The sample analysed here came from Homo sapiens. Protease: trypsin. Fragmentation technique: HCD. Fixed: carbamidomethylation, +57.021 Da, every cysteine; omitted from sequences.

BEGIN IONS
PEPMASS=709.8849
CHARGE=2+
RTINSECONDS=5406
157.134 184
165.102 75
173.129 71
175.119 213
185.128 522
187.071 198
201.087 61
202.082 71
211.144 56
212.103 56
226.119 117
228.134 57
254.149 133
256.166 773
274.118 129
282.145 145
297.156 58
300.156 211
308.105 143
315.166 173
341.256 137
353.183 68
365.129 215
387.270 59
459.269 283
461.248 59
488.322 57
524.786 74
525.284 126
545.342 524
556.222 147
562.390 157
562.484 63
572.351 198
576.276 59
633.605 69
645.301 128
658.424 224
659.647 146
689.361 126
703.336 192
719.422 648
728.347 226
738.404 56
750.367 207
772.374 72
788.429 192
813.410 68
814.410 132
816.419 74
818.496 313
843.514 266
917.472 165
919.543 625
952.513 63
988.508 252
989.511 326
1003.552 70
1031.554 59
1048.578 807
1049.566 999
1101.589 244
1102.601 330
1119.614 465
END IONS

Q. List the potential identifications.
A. EGIAQ[+0.9840]TVFLGLNR, 99%

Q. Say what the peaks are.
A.
1048.578 y9
719.422 y6
919.543 y8
1119.614 y10
1102.601 y10-NH3
818.496 y7
459.269 y4
1101.589 y10-H2O
175.119 y1
300.156 b3
187.071 b2
572.351 y5
282.145 b3-H2O
524.786 y9++
353.183 b4-H2O
1031.554 y9-NH3

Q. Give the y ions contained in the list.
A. y1, y4, y5, y6, y7, y8, y9 and y10.

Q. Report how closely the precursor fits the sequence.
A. m/z calculated: 709.8855. Resulting error: -0.9 ppm.